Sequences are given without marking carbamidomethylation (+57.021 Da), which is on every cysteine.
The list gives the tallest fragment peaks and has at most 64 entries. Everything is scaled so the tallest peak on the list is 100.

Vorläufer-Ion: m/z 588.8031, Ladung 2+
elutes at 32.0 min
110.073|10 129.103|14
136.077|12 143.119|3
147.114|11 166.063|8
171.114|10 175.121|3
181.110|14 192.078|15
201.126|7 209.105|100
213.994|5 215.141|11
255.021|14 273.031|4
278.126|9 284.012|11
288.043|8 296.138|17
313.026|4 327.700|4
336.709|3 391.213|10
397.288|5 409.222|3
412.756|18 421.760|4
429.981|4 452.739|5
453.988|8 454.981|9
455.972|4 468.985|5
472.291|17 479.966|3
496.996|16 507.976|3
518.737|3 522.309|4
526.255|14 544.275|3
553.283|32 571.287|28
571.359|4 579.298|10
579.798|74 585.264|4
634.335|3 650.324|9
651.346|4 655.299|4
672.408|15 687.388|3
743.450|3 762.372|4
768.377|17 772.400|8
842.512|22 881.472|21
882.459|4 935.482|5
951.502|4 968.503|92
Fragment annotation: immonium H at 110.073, y1-H2O at 129.103, immonium Y at 136.077, y1 at 147.114, a2 at 181.110, int. SI at 201.126, b2 at 209.105, b3-H2O at 278.126, b3 at 296.138, b4-H2O at 391.213, b4 at 409.222, b5 at 522.309, y4 at 526.255, y9-H2O++ at 544.275, y9++ at 553.283, precursor-H2O++ at 579.798, b6 at 651.346, y5 at 655.299, y6 at 768.377, y7 at 881.472, y8 at 968.503
Best match: AHSILESYEK (99%)
Elemental formula: C52H81N13O18
Intensity explained: 59%
Protein: Rho guanine nucleotide exchange factor 38 (ARHGEF38, Q9NXL2)
Protein positions: 194-203
Taxon: Homo sapiens
Neutral mass: 1175.592 Da

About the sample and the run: The sample was sourced from Homo sapiens. Fragmentation method: HCD.